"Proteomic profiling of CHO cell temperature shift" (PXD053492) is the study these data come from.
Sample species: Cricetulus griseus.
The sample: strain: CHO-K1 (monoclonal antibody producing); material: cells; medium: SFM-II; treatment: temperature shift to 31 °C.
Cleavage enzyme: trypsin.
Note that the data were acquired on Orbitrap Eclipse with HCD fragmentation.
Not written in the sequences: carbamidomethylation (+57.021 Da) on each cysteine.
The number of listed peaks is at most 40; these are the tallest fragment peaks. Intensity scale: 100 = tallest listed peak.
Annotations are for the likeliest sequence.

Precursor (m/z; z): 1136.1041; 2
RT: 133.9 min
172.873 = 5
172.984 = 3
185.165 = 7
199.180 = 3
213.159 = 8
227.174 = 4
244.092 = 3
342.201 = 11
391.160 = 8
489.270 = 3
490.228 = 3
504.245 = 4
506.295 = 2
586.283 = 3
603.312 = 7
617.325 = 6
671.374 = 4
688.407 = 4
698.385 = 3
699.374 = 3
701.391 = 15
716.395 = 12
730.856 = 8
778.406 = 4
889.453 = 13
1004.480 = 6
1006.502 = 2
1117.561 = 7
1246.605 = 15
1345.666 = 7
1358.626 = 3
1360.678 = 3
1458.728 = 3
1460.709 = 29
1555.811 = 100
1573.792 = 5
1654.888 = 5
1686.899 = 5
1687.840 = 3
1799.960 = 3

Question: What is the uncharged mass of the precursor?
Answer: M = (m/z − 1.00728) × 2 = 2270.194 Da.

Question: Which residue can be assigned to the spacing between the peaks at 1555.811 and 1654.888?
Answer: The observed gap, 99.077, agrees with the residue mass of valine (V), 99.068.

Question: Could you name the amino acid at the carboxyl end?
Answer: R (arginine).

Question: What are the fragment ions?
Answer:
199.180  a2
227.174  b2
244.092  int. DQ
391.160  int. FDQ
489.270  b4
490.228  int. FDQV
504.245  int. LFDQ
617.325  b5
698.385  b6-H2O
699.374  b6-NH3
701.391  y6
716.395  b6
778.406  y14++
889.453  y8
1004.480  y9
1117.561  y10
1246.605  y11
1345.666  y12
1555.811  y14
1654.888  y15

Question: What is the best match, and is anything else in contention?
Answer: LLFDQVPLVEIDGMPLTQSR - almost certain
Probably mixed in: VLEMPYQGEELSMVILLPEDIEDESTGLKK, charge 3, m/z 1135.90; its peaks: b2 213.159, b3 342.201, y9 1006.502, y13 1460.709, y14 1573.792, y16 1799.960